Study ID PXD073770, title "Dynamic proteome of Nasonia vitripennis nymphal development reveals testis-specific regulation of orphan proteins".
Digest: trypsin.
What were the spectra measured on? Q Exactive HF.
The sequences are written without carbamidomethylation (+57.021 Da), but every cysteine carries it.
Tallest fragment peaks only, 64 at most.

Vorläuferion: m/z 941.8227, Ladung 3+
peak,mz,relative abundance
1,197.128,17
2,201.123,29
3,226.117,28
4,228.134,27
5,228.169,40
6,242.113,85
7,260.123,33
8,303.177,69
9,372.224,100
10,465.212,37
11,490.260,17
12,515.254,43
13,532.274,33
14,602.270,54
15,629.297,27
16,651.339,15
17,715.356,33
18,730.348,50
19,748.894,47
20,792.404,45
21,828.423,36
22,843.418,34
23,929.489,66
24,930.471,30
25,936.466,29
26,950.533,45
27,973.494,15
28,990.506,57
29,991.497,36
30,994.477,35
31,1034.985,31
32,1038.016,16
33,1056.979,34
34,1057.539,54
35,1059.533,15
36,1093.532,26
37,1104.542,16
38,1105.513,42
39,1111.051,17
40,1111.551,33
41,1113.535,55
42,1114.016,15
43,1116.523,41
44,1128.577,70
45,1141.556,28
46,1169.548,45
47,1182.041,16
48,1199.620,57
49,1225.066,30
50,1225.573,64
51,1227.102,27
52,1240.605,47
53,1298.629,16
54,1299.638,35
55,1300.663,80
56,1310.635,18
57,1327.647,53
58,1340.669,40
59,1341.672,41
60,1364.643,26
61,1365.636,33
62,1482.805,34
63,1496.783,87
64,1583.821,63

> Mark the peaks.
- y4, 465.212
- y5, 602.270
- y6, 715.356
- y8, 929.489
- y9, 1057.539
- y10, 1128.577
- y11, 1199.620
- y12, 1300.663
- y14, 1496.783
- y14^2, 748.894
- y15, 1583.821
- y15^2, 792.404
- y20^2, 1111.051
- y23^2, 1298.629
- b2, 228.169
- b4, 490.260
- b8, 994.477
- b9, 1141.556
- b10, 1240.605
- b11, 1327.647
- y10-17, 1111.551
- b11-17, 1310.635

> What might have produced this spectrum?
{"VKFDIFEDFVSPVTAAQTLLHSACK": "99%"}

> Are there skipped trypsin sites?
The peptide has 1, after K2.

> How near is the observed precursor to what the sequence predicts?
The theoretical m/z is 941.8177, which gives an error of +5.3 ppm.

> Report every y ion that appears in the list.
y4, y5, y6, y8, y9, y10, y11, y12, y14, y15, y20 and y23.